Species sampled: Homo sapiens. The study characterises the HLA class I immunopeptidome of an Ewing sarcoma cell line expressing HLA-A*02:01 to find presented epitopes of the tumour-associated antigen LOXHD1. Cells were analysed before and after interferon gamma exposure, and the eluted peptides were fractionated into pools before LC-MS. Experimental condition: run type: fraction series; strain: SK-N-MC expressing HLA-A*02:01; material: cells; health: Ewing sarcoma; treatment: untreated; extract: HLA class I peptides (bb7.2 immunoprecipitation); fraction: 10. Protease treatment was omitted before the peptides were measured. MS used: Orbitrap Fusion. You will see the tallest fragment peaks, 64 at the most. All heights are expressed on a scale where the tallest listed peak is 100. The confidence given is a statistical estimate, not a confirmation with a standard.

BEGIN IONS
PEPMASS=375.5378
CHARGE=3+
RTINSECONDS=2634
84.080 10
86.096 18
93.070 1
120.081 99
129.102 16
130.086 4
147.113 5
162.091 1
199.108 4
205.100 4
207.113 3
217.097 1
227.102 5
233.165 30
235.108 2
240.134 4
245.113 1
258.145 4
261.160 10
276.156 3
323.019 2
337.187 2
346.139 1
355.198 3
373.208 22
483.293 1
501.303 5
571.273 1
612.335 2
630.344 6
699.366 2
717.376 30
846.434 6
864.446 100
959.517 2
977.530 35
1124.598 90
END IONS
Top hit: FLFSEKPEK
P(correct): 99%
Elemental formula: C54H81N11O15; Mass error: +0.2 ppm; Intensity explained: 97%; Cleavages seen: 8 of 8; Protein's organism: Homo sapiens; Precursor neutral mass: 1123.592 Da
Assignments: 147.113 y1, 276.156 y2, 373.208 y3, 501.303 y4, 630.344 y5, 717.376 y6, 864.446 y7, 977.530 y8, 261.160 b2, 129.102 y1-H2O, 130.086 y1-NH3, 258.145 y2-H2O, 355.198 y3-H2O, 483.293 y4-H2O, 612.335 y5-H2O, 699.366 y6-H2O, 846.434 y7-H2O, 959.517 y8-H2O, 233.165 a2, 1124.598 precursor, 199.108 internal PE-CO, 207.113 internal FS-CO, 217.097 internal FS-H2O, 227.102 internal PE, 235.108 internal FS, 84.080 immonium K-NH3, 86.096 immonium L/I, 120.081 immonium F